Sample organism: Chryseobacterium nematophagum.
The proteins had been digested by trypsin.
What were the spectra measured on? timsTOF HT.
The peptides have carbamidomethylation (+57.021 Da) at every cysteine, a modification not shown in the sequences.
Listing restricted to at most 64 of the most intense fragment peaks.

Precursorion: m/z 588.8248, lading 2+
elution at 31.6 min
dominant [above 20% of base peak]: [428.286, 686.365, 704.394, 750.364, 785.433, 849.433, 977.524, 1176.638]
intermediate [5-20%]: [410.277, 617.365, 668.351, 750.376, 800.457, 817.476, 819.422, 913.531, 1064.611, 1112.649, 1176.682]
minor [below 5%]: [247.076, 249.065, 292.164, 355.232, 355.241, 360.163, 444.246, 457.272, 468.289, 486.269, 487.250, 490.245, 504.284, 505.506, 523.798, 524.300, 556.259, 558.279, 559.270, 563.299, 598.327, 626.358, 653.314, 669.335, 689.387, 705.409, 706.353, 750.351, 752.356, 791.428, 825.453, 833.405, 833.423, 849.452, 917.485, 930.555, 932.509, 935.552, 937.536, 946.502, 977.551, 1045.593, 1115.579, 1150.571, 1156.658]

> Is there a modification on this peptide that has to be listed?
None.

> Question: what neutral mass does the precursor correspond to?
1175.635 Da, found by subtracting 1.00728 from the m/z and multiplying the difference by 2.

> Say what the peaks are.
y4 at 504.284; y5 at 617.365; y6 at 704.394; y7 at 817.476; y8 at 930.555; y9 at 1045.593; b2 at 247.076; b3 at 360.163; y4-H2O at 486.269; y4-NH3 at 487.250; y7-NH3 at 800.457; y8-NH3 at 913.531; y8-NH3^2 at 457.272; precursor at 1176.638

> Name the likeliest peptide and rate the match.
MDIISIKDNK, almost certain, 99%

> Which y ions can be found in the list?
y4, y5, y6, y7, y8 and y9.